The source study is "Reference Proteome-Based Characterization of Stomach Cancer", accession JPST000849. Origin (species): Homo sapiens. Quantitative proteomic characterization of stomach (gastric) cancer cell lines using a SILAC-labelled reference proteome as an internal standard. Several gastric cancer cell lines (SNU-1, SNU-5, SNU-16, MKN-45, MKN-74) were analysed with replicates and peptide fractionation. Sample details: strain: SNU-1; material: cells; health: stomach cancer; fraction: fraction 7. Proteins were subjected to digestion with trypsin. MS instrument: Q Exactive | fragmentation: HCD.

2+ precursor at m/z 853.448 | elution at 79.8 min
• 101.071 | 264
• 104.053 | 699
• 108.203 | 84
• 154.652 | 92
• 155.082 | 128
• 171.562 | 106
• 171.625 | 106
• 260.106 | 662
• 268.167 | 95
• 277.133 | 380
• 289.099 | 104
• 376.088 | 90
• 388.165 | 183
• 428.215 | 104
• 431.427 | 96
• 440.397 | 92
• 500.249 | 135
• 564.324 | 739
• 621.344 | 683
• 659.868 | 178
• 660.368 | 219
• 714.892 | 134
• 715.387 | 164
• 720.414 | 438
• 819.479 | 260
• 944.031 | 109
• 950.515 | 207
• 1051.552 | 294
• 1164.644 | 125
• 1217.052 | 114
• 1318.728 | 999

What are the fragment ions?
y6 564.324, y7 +G 621.344, y8 +V 720.414, y9 +V 819.479, y10 +M 950.515, y12 +LT 1164.644, y14 +PG 1318.728, y14^2+ 659.868, b3 +AGM 260.106, b4 +Q 388.165, y15-H2O^2+ 714.892, y15-NH3^2+ 715.387, a2 101.071, int(PG) 155.082, int(PGL) 268.167, imm. M 104.053, y14^2+ 13C 660.368

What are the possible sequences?
AGMQPGLTMVVGPPGTGK(+8) [almost certain]